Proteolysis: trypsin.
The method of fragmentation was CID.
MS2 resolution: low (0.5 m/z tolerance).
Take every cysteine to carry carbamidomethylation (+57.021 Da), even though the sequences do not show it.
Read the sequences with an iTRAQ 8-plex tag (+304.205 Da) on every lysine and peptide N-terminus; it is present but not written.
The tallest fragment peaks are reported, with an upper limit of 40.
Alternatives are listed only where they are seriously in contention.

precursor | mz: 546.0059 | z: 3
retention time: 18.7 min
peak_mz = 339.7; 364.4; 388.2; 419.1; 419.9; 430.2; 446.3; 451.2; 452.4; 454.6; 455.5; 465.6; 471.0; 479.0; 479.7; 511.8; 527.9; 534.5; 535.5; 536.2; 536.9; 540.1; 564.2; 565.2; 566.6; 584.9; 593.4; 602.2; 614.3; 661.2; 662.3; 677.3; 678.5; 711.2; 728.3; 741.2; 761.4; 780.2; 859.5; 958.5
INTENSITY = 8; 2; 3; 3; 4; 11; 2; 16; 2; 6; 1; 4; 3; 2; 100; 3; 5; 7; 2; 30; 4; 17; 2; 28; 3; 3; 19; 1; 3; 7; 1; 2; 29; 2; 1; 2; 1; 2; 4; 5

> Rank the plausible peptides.
VQVNNVLNK, 99%

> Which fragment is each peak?
339.7 is y3(2+) | 430.2 is b5(2+) | 446.3 is y5(2+) | 451.2 is y1 | 479.7 is b6(2+) | 536.2 is b7(2+) | 540.1 is parent-H2O(3+) | 565.2 is y2 | 593.4 is b8(2+) | 614.3 is b3-NH3 | 678.5 is y3 | 859.5 is b5 | 958.5 is b6

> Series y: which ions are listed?
y1, y2, y3 and y5.

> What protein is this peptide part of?
PX domain-containing protein LEC1 (LEC1, Q06839), residues 947 to 955.

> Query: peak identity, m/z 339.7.
m/z 339.7 represents y3(2+), namely the last 3 residues (LNK), charge 2+.